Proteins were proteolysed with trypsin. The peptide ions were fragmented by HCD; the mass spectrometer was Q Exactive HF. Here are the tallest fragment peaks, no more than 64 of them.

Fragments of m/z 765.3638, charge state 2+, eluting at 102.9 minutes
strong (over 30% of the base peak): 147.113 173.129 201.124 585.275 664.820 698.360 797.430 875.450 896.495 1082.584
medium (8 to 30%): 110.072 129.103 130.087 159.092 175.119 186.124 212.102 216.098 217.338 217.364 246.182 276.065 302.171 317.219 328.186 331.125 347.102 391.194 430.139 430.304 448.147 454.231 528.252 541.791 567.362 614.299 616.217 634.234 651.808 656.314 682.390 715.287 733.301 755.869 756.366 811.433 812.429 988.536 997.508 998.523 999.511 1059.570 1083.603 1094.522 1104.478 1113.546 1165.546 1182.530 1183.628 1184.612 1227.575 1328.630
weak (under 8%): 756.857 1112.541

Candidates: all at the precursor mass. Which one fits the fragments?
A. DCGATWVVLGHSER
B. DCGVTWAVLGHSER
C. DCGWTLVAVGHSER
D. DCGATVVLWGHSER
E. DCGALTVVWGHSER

Choose A, DCGATWVVLGHSER.

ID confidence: near certain
Annotation:
| m/z | ion |
|---|---|
| 175.12 | y1 |
| 391.19 | y3 |
| 528.25 | y4 |
| 585.28 | y5 |
| 698.36 | y6 |
| 797.43 | y7 |
| 896.50 | y8 |
| 1082.58 | y9 |
| 541.79 | y9^2 |
| 1183.63 | y10 |
| 276.07 | b3 |
| 347.10 | b4 |
| 448.15 | b5 |
| 634.23 | b6 |
| 733.30 | b7 |
| 430.14 | b5-H2O |
| 616.22 | b6-H2O |
| 715.29 | b7-H2O |
| 756.37 | precursor-H2O^2 |
| 756.86 | precursor-NH3^2 |
| 110.07 | imm(H) |
| 159.09 | imm(W) |